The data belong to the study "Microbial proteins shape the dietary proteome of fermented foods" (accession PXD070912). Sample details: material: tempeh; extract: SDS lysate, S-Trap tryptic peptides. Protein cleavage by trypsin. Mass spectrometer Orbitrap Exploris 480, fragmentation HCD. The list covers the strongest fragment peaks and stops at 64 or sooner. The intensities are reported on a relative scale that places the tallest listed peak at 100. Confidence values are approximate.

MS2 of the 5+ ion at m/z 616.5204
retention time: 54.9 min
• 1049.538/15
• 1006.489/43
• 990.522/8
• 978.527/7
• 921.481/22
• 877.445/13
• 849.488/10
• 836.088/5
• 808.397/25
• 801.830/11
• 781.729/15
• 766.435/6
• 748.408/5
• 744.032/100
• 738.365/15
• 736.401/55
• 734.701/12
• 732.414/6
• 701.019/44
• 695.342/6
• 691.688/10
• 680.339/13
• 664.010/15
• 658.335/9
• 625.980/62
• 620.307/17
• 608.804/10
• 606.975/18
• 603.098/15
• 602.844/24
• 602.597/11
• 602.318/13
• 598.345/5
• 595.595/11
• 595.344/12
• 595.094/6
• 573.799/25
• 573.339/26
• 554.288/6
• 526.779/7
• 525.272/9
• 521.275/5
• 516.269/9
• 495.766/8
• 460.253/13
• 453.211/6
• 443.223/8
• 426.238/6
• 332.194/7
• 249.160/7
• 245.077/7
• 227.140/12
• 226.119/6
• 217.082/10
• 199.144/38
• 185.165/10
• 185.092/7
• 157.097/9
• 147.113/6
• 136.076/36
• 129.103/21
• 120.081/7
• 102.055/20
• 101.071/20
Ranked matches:
* C(cam)TLNRNALRRPSYTN(deam)GPQEIYIQQGK: 40%
* C(cam)TLNRNALRRPSYTNGPQEIYIQQGK picked at isotope +1: 35%
* C(cam)TLN(deam)RNALRRPSYTNGPQEIYIQQGK: 5%
* C(cam)TLNRN(deam)ALRRPSYTNGPQEIYIQQGK: 5%
Precursor neutral mass: 3077.566 Da
Ion assignments, taking the likeliest candidate: imm Q at 101.071, imm E at 102.055, y1-H2O at 129.103, imm Y at 136.076, y1 at 147.113, int PS-CO at 157.097, int PS at 185.092, int TN(deam) at 217.082, int PQ at 226.119, y3 at 332.194, y4-NH3 at 443.223, y4 at 460.253, y5 at 573.339, y10 2+ at 602.318, b15 3+ at 606.975, b16 3+ at 625.980, b17 3+ at 658.335, b18 3+ at 701.019, y6 at 736.401, b19 3+ at 744.032, b20 3+ at 781.729, b21 3+ at 836.088, y7 at 849.488, y8 at 978.527